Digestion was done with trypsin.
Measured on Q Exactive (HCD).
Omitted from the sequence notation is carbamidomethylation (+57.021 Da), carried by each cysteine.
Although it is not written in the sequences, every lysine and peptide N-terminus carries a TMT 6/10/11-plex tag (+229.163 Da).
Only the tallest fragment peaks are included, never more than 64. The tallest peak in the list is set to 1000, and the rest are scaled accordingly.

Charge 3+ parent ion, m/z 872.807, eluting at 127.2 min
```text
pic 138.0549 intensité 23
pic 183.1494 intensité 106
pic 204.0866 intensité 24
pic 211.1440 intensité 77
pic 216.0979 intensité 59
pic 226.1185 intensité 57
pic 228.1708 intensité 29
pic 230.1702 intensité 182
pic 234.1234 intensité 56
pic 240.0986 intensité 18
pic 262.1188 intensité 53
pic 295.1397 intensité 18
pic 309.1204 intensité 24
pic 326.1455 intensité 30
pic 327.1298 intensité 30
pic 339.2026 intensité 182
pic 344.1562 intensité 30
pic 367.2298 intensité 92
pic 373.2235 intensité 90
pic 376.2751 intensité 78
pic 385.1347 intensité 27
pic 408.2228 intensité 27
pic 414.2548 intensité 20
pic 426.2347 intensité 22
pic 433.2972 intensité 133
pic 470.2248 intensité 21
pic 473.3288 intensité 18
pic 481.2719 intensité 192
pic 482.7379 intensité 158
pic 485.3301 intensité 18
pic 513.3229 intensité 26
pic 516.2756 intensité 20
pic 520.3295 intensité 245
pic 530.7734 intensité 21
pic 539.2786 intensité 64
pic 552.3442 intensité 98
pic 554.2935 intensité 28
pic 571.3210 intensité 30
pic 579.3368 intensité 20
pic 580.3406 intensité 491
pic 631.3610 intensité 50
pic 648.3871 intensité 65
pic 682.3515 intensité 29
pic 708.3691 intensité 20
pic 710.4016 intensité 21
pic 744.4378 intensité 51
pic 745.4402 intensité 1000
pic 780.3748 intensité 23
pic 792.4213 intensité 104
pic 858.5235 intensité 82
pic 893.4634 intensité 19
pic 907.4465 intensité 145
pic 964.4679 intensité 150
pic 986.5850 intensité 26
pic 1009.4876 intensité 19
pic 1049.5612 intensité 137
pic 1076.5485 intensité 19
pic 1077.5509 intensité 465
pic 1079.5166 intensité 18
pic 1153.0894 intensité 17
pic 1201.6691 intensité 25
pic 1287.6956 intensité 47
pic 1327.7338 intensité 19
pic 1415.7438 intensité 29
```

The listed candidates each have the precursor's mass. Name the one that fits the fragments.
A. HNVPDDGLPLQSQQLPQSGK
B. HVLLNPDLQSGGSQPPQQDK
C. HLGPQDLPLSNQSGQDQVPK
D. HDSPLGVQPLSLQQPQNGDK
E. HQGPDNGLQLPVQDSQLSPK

Candidate A: HNVPDDGLPLQSQQLPQSGK. b and y ions with a match: 21 for A, 2 for B, 3 for C, 2 for D and 4 for E.

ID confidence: 99%
Peak assignments:
  376.2751 y1+
  433.2972 y2+
  520.3295 y3+
  648.3871 y4+
  745.4402 y5+
  373.2235 y5++
  858.5235 y6+
  986.5850 y7+
  1201.6691 y9+
  367.2298 b1+
  481.2719 b2+
  580.3406 b3+
  339.2026 b4++
  792.4213 b5+
  907.4465 b6+
  964.4679 b7+
  482.7379 b7++
  1077.5509 b8+
  539.2786 b8++
  1287.6956 b10+
  1415.7438 b11+
  631.3610 y4-NH3+
  552.3442 a3+
  1049.5612 a8+
  183.1494 internal-LP-CO
  211.1440 internal-LP
  216.0979 internal-QS
  226.1185 internal-PQ
  326.1455 internal-QSQ-H2O
  344.1562 internal-QSQ
  385.1347 internal-PDDG
  426.2347 internal-PLQS
  554.2935 internal-PLQSQ
  682.3515 internal-PLQSQQ
  230.1702 whole tag